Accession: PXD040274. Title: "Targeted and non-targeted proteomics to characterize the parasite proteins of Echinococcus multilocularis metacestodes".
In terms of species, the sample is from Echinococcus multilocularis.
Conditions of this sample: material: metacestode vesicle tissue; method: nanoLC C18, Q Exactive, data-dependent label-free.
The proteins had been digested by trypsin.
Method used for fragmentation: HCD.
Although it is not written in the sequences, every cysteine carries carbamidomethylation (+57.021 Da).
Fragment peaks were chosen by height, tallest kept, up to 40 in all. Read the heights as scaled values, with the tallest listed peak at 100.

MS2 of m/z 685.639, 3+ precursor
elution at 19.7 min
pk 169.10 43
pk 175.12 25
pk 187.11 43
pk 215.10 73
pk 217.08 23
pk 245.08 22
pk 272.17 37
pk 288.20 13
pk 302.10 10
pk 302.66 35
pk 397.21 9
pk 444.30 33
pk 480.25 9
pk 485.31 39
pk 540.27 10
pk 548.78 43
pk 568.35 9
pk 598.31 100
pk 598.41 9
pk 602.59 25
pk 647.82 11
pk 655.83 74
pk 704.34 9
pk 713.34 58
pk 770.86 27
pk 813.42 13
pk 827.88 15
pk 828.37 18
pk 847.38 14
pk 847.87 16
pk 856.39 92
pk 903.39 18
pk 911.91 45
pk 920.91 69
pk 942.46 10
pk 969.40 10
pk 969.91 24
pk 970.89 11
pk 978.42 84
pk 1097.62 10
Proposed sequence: VDEGNDDDVHEEAADRLR (0.99)
Chemical formula: C81H127N27O36 | Calculated monoisotopic mass: 2053.8937 Da | Share of listed intensity explained: 77% | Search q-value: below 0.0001 | Protein match: Hsp90 chaperone protein kinase-targeting subunit (EmuJ_000920400, A0A068YH70) | Precursor neutral mass: 2053.895 Da | Order taken from the database: E11-D15
Peak assignments:
m/z 175.12: y1
m/z 288.20: y2
m/z 444.30: y3
m/z 480.25: y8²⁺
m/z 548.78: y9²⁺
m/z 598.31: y10²⁺
m/z 655.83: y11²⁺
m/z 713.34: y12²⁺
m/z 770.86: y13²⁺
m/z 827.88: y14²⁺
m/z 856.39: y15²⁺
m/z 920.91: y16²⁺
m/z 978.42: y17²⁺
m/z 215.10: b2
m/z 813.42: y7-NH3
m/z 942.46: y8-NH3
m/z 540.27: y9-NH3²⁺
m/z 704.34: y12-H2O²⁺
m/z 847.38: y15-H2O²⁺
m/z 847.87: y15-NH3²⁺
m/z 911.91: y16-H2O²⁺
m/z 969.91: y17-NH3²⁺
m/z 187.11: a2
m/z 217.08: internal-DE-CO
m/z 245.08: internal-DE
m/z 302.10: internal-DEG